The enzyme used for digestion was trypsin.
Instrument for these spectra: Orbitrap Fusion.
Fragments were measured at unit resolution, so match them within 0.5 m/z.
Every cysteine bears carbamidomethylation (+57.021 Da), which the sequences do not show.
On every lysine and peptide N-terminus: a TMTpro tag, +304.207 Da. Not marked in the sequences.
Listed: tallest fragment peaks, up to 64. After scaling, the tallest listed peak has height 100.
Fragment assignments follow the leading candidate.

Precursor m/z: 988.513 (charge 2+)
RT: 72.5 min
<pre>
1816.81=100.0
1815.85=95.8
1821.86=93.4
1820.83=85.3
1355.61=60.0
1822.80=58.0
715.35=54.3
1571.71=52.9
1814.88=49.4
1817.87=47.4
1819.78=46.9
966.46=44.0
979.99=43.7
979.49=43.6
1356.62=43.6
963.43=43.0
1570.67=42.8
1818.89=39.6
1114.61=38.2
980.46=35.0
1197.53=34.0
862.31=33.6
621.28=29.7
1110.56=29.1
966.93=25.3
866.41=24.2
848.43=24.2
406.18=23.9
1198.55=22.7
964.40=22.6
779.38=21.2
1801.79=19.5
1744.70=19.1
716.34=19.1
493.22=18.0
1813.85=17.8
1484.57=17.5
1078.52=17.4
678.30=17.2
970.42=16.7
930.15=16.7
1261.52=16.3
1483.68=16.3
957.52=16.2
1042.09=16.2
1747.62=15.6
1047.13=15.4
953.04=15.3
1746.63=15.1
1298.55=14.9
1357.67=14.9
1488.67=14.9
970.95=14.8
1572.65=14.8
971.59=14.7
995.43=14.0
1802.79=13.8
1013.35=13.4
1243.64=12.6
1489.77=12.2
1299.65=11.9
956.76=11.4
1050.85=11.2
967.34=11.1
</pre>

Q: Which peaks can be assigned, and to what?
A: {"715.35": "y7", "862.31": "y8 +F", "963.43": "y9 +T", "1110.56": "y10 +F", "1197.53": "y11 +S", "1298.55": "y12 +T", "1355.61": "y13 +G", "1483.68": "y14 +Q", "1570.67": "y15 +S", "406.18": "b1 +T", "493.22": "b2 +S", "621.28": "b3 +Q", "678.30": "b4 +G", "779.38": "b5 +T", "866.41": "b6 +S", "1013.35": "b7 +F", "1114.61": "b8 +T", "1261.52": "b9 +F", "1488.67": "b12 +GGL", "1801.79": "b15 +NQA", "848.43": "b6-H2O", "995.43": "b7-H2O", "1243.64": "b9-H2O", "979.49": "precursor-H2O++", "716.34": "y7 isotope", "964.40": "y9 isotope", "1198.55": "y11 isotope", "1299.65": "y12 isotope", "1356.62": "y13 isotope", "1484.57": "y14 isotope", "1489.77": "b12 isotope", "1802.79": "b15 isotope"}

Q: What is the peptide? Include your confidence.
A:
#1 TSQGTSFTFGGLNQAR | very high, 99%

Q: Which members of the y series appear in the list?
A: y7, y8, y9, y10, y11, y12, y13, y14 and y15.